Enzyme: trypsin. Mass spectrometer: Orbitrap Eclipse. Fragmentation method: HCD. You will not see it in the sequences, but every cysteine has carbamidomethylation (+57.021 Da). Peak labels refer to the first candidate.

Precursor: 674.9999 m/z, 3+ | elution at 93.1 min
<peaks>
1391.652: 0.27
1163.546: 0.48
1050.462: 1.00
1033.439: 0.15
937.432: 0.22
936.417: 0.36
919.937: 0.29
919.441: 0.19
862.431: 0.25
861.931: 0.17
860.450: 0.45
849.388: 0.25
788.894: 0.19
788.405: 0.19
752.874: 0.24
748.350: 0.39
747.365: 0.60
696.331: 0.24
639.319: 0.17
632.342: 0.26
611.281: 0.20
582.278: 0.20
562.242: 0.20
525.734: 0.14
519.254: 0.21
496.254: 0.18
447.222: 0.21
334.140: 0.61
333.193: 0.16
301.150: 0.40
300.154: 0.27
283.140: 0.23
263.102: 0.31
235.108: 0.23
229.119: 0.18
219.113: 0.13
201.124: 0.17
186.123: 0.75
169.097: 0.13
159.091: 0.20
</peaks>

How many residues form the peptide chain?
17 residues in total.

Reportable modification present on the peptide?
Negative.

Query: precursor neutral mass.
Result 2021.978 Da; calc: (m/z − 1.00728) × 3.

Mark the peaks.
mz,ion
333.193,y2 +WK
496.254,y3 +Y
611.281,y4 +D
849.388,y6 +TH
936.417,y7 +S
1050.462,y8 +N
525.734,y8^2+
1163.546,y9 +I
582.278,y9^2+
1391.652,y11 +DI
696.331,y11^2+
752.874,y12^2+ +I
861.931,y14^2+ +FA
919.441,y15^2+ +D
186.123,b2 +GK
301.150,b3 +D
519.254,b5 +FA
632.342,b6 +I
747.365,b7 +D
860.450,b8 +I
1033.439,y8-NH3
169.097,b2-NH3
283.140,b3-H2O
201.124,int ID-CO
219.113,int FA
229.119,int ID
235.108,int DF-CO
263.102,int DF
300.154,int AID
334.140,int DFA
447.222,int DFAI
159.091,imm W
862.431,y14^2+ isotope
919.937,y15^2+ isotope

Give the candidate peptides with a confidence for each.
{"GKDFAIDIINSTHDYWK": 0.99}

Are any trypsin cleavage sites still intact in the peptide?
1; cleavage was missed after K2.

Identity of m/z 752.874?
You are looking at y12^2+ at m/z 752.874, which corresponds to the last 12 residues (IDIINSTHDYWK), charge 2+.

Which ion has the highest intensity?
That's y8 at m/z 1050.462, in other words the last 8 residues (NSTHDYWK), charge 1+.

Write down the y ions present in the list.
y2, y3, y4, y6, y7, y8, y9, y11, y12, y14 and y15.